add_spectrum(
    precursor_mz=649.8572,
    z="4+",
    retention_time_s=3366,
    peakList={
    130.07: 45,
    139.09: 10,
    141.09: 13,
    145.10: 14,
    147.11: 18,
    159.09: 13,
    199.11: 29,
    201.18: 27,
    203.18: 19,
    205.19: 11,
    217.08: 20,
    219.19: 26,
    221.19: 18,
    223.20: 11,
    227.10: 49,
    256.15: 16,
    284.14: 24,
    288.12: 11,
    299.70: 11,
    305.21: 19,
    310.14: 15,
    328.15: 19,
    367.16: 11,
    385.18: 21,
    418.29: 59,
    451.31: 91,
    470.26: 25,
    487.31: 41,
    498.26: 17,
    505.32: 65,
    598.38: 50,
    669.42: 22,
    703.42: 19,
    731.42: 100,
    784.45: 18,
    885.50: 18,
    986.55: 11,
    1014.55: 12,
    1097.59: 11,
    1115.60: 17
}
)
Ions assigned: 451.31 y1 +K(+304.21) | 598.38 y2 +F | 299.70 y2^2 | 669.42 y3 +A | 784.45 y4 +D | 885.50 y5 +T | 418.29 b1 +(+304.21)-L | 505.32 b2 +S | 731.42 b4 +PE | 1014.55 b6 +PW | 1115.60 b7 +T | 487.31 b2-H2O | 1097.59 b7-H2O | 703.42 a4 | 986.55 a6 | 199.11 int TP | 217.08 int TD | 227.10 int PE | 310.14 int TPE-H2O | 328.15 int TPE | 498.26 int PETGL | 159.09 W immonium | 305.21 tag ion
Rank 1: (+304.21)-LSPEPWTPETGLVTDAFK(+304.21) (0.99)
Modified residues: an iTRAQ 8-plex tag on the N-terminus and an iTRAQ 8-plex tag on K18
Calculated mass: 2595.4046 Da
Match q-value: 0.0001

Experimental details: Derived from Capra hircus. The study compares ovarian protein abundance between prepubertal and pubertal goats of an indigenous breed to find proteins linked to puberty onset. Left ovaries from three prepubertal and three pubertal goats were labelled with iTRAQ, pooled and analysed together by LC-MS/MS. The proteins were cleaved with trypsin. The peptides were measured on Q Exactive HF.